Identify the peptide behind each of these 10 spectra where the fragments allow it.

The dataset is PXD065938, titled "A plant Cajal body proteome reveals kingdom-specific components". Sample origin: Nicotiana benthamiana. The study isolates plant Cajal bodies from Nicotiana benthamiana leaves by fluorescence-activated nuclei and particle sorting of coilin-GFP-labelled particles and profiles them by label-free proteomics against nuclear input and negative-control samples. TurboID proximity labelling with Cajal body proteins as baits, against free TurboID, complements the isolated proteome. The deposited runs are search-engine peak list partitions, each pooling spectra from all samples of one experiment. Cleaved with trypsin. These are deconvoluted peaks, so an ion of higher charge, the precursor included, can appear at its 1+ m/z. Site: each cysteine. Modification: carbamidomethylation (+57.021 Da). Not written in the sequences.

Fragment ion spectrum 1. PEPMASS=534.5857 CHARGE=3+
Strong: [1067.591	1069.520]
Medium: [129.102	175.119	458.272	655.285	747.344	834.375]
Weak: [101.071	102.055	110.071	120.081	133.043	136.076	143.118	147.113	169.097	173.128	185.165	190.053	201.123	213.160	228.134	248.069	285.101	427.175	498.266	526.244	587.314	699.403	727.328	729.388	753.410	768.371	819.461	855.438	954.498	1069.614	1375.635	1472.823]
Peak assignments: 175.119 y_1; 458.272 y_4; 587.314 y_5; 747.344 y_6; 834.375 y_7; 285.101 b_2; 427.175 b_4; 526.244 b_5; 655.285 b_6; 768.371 b_7; 102.055 immonium E; 110.071 immonium H; 133.043 immonium C(cam)
Candidates:
- HM[+15.9949]AAVEISCEPSVR - secure, 99%
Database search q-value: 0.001; Order taken from the database: H1-M2, P11-V13

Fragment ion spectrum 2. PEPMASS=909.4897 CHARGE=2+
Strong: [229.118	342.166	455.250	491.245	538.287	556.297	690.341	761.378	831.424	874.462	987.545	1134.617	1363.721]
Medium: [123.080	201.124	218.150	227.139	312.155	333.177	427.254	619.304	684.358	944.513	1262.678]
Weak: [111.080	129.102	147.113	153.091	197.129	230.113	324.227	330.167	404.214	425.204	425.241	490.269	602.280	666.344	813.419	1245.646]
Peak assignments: 147.113 y_1; 218.150 y_2; 333.177 y_3; 404.214 y_4; 491.245 y_5; 619.304 y_6; 690.341 y_7; 761.378 y_8; 874.462 y_9; 987.545 y_10; 1134.617 y_11; 1262.678 y_12; 1363.721 y_13; 227.139 b_2; 342.166 b_3; 455.250 b_4; 556.297 b_5; 684.358 b_6; 831.424 b_7; 944.513 b_8; 129.102 y_1-H2O; 201.124 y_2-NH3; 602.280 y_6-NH3; 1245.646 y_12-NH3; 538.287 b_5-H2O; 666.344 b_6-H2O; 813.419 b_7-H2O; 427.254 a_4; 229.118 int LD; 230.113 int TQ; 312.155 int DIT-H2O; 330.167 int DIT; 490.269 int ITQF
Candidates:
- [+42.0106]-ALDITQFLLAAQSADAK - secure, 99%
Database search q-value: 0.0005; Order taken from the database: A1-L2

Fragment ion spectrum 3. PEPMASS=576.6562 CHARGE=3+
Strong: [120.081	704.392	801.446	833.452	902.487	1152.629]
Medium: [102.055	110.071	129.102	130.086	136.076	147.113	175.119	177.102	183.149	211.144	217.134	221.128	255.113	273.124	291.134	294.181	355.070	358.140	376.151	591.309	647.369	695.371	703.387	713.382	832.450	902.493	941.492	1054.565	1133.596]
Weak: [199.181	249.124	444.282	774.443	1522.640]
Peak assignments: 147.113 y_1; 591.309 y_6; 704.392 y_7; 801.446 y_8; 902.493 y_9; 713.382 b_7; 129.102 y_1-H2O; 130.086 y_1-NH3; 695.371 b_7-H2O
Candidates:
- QGLDSLVITPISQASAK - probable, 90%
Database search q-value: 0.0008; Order taken from the database: Q1-V7, S12-A16

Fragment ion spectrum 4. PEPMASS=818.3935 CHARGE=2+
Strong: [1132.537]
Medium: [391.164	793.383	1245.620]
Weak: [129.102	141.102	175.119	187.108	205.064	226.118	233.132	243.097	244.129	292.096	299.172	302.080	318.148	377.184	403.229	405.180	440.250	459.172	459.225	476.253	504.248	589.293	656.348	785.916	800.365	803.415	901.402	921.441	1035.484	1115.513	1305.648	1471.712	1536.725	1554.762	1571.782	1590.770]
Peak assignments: 175.119 y_1; 403.229 y_3; 589.293 y_5; 793.383 y_7; 921.441 y_8; 1035.484 y_9; 1132.537 y_10; 1245.620 y_11; 187.108 b_2; 244.129 b_3; 391.164 b_4; 504.248 b_5; 1115.513 y_10-NH3; 226.118 b_3-H2O; 440.250 b_5-CH4SO; 476.253 a_5; 205.064 int GM[+15.9949]; 292.096 int SGM[+15.9949]; 318.148 int GM[+15.9949]L; 405.180 int SGM[+15.9949]L
Candidates:
- VSGM[+15.9949]LPNQGFGELDR - secure, 99%
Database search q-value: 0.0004; Order taken from the database: V1-S2, G9-F10, G11-E12, L13-D14

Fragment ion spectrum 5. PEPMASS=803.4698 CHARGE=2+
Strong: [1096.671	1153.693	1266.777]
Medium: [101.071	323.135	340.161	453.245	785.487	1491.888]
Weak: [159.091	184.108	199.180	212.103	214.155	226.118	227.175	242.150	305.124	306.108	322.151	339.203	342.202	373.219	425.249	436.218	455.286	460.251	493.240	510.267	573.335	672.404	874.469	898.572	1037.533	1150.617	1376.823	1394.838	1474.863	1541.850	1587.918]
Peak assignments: 373.219 y_3; 460.251 y_4; 573.335 y_5; 672.404 y_6; 785.487 y_7; 898.572 y_8; 1096.671 y_10; 1153.693 y_11; 1266.777 y_12; 1394.838 y_13; 1491.888 y_14; 212.103 b_2; 340.161 b_3; 453.245 b_4; 510.267 b_5; 1376.823 y_13-H2O; 1474.863 y_14-NH3; 322.151 b_3-H2O; 323.135 b_3-NH3; 436.218 b_4-NH3; 493.240 b_5-NH3; 184.108 a_2; 425.249 a_4; 199.180 int IL-CO; 214.155 int QL-CO; 226.118 int PQ; 227.175 int IL; 242.150 int QL; 339.203 int PQL; 101.071 immonium Q
Candidates:
- NPQLGPTILVLSPTR - secure, 99%
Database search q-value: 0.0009; Order taken from the database: P6-T7, P13-R15

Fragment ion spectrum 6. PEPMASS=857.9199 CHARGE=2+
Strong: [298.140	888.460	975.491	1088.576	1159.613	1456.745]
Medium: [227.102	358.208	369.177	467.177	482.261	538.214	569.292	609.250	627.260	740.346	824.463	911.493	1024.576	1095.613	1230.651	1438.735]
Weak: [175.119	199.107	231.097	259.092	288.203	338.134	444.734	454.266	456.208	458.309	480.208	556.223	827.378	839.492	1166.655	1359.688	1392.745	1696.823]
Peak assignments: 175.119 y_1; 288.203 y_2; 458.309 y_4; 888.460 y_8; 444.734 y_8++; 975.491 y_9; 1088.576 y_10; 1159.613 y_11; 1230.651 y_12; 1359.688 y_13; 1456.745 y_14; 259.092 b_2; 556.223 b_5; 627.260 b_6; 740.346 b_7; 827.378 b_8; 824.463 y_8-CH4SO; 911.493 y_9-CH4SO; 1024.576 y_10-CH4SO; 1095.613 y_11-CH4SO; 1166.655 y_12-CH4SO; 1392.745 y_14-CH4SO; 1438.735 y_14-H2O; 338.134 b_3-H2O; 467.177 b_4-H2O; 538.214 b_5-H2O; 609.250 b_6-H2O; 231.097 a_2; 199.107 int EP-CO; 227.102 int EP; 298.140 int PEA; 369.177 int PEAA; 482.261 int PEAAL; 569.292 int PEAALS
Candidates:
- EEPEAALSPAM[+15.9949]DAVIR - secure, 99%
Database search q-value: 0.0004; Order taken from the database: P9-D12, A13-V14

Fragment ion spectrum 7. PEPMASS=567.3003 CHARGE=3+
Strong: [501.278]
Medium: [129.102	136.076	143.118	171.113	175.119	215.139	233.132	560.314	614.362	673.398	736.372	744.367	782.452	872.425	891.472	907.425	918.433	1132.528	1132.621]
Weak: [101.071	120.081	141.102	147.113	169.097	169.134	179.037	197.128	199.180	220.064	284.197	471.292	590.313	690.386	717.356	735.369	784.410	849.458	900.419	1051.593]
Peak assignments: 175.119 y_1; 501.278 y_5; 614.362 y_6; 782.452 y_8; 171.113 b_2; 717.356 b_7; 918.433 b_9; 900.419 b_9-H2O; 143.118 a_2; 141.102 int PA-CO; 169.097 int PA; 101.071 immonium Q
Candidates:
- AVTQM[+15.9949]LGSNPALPAASR - probable, 90%
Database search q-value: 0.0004; Order taken from the database: A1-V2, T3-G7, S8-N9, P10-A11, P13-S16

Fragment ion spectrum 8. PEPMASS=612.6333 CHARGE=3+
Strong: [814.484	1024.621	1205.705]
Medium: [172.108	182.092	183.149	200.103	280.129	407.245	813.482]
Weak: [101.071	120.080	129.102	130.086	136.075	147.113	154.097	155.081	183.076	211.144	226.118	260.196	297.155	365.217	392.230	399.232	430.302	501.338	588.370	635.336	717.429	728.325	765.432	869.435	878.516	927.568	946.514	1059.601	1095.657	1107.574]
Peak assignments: 147.113 y_1; 635.336 y_7; 869.435 y_9; 728.325 b_7; 129.102 y_1-H2O; 130.086 y_1-NH3; 120.080 immonium F
Candidates:
- M[+15.9949]EPPISGPAASFGTSATAK - uncertain, 60%

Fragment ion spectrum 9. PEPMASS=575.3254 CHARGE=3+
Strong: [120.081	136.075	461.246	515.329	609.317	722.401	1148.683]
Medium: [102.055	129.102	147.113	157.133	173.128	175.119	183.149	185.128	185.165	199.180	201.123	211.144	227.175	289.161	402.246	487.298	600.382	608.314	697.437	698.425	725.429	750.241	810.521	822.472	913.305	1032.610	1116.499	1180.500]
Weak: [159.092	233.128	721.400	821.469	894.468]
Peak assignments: 175.119 y_1; 487.298 y_4; 600.382 y_5; 185.128 b_2; 157.133 a_2; 102.055 immonium E
Candidates:
- IADVLEPGETVLQALR - probable, 90%
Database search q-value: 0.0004; Order taken from the database: I1-A2, D3-V11, Q13-L15

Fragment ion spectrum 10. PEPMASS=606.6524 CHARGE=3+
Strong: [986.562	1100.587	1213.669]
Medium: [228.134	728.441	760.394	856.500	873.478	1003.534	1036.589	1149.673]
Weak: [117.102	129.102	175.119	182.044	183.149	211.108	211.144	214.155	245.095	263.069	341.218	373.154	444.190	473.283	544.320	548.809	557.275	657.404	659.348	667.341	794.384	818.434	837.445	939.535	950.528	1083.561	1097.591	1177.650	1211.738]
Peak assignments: 818.434 y_9; 557.275 b_5; 129.102 y_1-H2O; 837.445 b_9-CH4SO; 214.155 a_2
Candidates:
- QIPM[+15.9949]AATTAVGATALSNGK - uncertain, 60%